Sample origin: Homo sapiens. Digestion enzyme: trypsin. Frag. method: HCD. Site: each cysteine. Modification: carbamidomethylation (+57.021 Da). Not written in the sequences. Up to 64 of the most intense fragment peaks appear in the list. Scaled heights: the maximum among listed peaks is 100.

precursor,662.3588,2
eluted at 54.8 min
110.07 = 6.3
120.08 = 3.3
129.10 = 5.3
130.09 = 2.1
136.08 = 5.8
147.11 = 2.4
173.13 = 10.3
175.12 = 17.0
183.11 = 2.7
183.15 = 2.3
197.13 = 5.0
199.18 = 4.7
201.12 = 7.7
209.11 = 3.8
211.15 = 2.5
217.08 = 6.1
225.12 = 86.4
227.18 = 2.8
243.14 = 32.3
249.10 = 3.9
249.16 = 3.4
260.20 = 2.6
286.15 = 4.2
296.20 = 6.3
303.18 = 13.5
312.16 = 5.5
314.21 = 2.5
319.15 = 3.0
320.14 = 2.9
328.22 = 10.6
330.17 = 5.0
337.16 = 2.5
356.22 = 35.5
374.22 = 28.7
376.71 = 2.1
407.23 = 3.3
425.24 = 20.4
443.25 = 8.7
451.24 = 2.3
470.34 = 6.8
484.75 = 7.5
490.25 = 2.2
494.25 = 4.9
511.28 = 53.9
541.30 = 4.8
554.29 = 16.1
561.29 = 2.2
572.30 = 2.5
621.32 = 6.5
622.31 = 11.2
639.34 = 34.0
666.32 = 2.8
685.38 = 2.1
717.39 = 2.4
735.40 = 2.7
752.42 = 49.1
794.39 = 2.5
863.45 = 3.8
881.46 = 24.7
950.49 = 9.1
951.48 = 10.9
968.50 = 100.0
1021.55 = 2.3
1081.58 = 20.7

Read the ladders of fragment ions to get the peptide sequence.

Precursor m/z 662.3588, charge 2+, neutral mass 1322.703 Da.

y ions read from the C-terminal end; the starting point is water plus a proton (19.018):
y1 175.12: +156.10 = R
y2 303.18: +128.06 = Q
y3 374.22: +71.04 = A
y4 511.28: +137.06 = H
y5 639.34: +128.06 = Q
y6 752.42: +113.08 = L/I
y7 881.46: +129.04 = E
y8 968.50: +87.04 = S
y9 1081.58: +113.08 = L/I
Subtracting the last y ion from MH+: 242.13 = possibly E + L/I, or K + N (order not shown)

b ladder (N-terminus first), start = proton (1.007):
b2 243.14: +242.13 = possibly E + L/I, or K + N (order not shown)
b3 356.22: +113.08 = L/I
b4 443.25: +87.03 = S
b5 572.30: +129.05 = E
b6 685.38: +113.08 = L/I
b ion 1021.55: +336.17 = a gap that this step does not resolve
What remains between the final b ion and the whole peptide (MH+, less water)? 284.15 = possibly Q + R (order not shown)

From these steps alone: (242.13 Da)LSELQHAQR. L stands for leucine or isoleucine, which have the same mass.

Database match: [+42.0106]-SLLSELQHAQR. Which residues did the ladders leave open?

242.13: [+42.0106]-SL, 242.127 by calculation
The peptide's calculated mass is 1322.694 Da.

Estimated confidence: 99%
Peaks accounted for: 968.50 = y8, 225.12 = b2-H2O, 511.28 = y4, 752.42 = y6, 356.22 = b3, 639.34 = y5, 243.14 = b2, 374.22 = y3, 881.46 = y7, 1081.58 = y9, 425.24 = b4-H2O, 175.12 = y1, 554.29 = b5-H2O, 303.18 = y2, 622.31 = y5-NH3, 951.48 = y8-NH3, 328.22 = a3, 173.13 = int(LS-CO), 443.25 = b4, 201.12 = int(LS), 484.75 = y8²⁺, 110.07 = imm(H), 296.20 = int(LLS-H2O), 217.08 = int(SE), 312.16 = int(LSE-H2O), 330.17 = int(LSE), 494.25 = y4-NH3, 541.30 = y9²⁺, 199.18 = int(LL-CO), 286.15 = y2-NH3, 863.45 = y7-H2O, 209.11 = int(HA), 227.18 = int(LL), 735.40 = y6-NH3, 183.11 = int(LS-H2O), 572.30 = b5, 314.21 = int(LLS), 337.16 = int(QHA), 1021.55 = b9, 376.71 = y6²⁺, 685.38 = b6